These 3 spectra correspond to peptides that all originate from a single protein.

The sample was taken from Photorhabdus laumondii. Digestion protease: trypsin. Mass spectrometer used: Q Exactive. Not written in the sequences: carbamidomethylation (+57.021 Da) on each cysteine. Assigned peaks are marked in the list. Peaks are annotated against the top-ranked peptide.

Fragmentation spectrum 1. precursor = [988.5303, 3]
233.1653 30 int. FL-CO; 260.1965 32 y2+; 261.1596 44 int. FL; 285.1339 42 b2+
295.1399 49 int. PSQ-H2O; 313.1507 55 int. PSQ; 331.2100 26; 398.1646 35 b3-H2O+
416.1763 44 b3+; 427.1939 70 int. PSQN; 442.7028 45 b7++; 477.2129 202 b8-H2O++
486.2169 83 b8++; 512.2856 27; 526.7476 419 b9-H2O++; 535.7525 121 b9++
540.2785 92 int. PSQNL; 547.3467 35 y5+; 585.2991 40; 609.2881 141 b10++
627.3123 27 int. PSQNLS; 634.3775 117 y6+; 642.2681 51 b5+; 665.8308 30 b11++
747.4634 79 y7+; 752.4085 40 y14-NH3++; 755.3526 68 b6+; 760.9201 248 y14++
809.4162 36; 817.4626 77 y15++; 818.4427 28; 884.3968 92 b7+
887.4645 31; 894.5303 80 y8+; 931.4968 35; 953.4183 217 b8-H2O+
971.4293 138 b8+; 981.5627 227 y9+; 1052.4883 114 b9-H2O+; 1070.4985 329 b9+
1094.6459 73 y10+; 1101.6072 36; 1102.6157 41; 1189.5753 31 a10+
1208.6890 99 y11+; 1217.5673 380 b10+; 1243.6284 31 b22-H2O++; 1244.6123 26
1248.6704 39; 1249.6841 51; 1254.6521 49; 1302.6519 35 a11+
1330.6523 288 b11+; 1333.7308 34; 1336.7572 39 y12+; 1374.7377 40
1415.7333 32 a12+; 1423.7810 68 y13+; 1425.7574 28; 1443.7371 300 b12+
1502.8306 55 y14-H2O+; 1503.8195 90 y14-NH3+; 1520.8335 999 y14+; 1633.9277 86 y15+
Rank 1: HFMPELESVFLLPSQNLSFLSSSLIK (prob. 0.99)
Probable co-eluting peptide: IVADNTLFGILCVIDGVR/2 at m/z 988.04, with y3+ 331.2100, b9+ 931.4968, y10+ 1101.6072, y11+ 1248.6704

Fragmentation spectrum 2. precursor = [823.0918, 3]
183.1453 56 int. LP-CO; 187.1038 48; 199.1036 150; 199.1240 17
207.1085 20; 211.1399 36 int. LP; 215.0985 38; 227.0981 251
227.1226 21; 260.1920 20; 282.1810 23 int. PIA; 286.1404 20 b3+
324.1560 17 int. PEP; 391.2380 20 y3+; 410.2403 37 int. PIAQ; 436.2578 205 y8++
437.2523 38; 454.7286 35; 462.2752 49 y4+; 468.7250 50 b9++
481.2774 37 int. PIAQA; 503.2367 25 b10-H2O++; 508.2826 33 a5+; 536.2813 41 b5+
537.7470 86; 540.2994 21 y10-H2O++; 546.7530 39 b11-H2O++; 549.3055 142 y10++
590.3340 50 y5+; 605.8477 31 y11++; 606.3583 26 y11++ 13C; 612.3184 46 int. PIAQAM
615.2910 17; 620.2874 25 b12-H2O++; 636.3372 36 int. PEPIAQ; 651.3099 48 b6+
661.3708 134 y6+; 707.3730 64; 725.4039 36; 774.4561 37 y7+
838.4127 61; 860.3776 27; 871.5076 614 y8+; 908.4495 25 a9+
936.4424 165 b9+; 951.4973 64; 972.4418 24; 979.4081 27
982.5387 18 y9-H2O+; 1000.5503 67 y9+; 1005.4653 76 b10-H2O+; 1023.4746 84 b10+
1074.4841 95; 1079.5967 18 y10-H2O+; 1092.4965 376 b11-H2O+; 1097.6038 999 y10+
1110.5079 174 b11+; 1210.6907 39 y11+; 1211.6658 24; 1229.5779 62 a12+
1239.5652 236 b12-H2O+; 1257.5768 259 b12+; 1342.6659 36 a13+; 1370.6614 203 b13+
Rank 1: DVALHDGDISSFLPEPIAQAMLK (prob. 0.99)

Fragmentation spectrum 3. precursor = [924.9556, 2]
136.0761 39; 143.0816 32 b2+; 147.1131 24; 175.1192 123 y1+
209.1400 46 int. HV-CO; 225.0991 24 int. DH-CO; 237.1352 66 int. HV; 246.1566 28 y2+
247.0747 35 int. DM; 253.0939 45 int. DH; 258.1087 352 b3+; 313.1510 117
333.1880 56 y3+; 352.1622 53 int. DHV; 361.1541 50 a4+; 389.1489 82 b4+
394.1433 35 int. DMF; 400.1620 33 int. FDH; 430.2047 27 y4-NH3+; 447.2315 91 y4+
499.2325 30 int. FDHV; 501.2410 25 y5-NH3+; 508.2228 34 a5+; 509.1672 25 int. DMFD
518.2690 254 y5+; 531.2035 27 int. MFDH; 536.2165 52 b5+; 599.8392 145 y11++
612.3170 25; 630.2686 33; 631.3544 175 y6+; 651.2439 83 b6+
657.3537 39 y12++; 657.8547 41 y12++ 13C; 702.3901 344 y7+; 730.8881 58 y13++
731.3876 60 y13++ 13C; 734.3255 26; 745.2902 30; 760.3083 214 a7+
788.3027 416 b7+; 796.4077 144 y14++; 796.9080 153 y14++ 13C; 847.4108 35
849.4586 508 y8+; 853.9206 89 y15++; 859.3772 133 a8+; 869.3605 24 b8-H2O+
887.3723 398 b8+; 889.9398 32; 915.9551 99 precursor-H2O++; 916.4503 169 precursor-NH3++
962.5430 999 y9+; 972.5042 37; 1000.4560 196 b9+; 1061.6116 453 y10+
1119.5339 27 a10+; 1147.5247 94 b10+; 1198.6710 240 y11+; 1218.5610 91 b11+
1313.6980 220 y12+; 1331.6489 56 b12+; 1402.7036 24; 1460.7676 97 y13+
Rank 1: AADMFDHVLFAIANSAR (prob. 0.99)

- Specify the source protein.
  Phosphopantetheine adenylyltransferase (coaD, Q7MY37).

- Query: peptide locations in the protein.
  AADMFDHVLFAIANSAR (25-41), HFMPELESVFLLPSQNLSFLSSSLIK (108-133), DVALHDGDISSFLPEPIAQAMLK (134-156).

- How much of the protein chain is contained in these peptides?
  Of the 160 residues in the protein, the peptides cover 66, or 41%.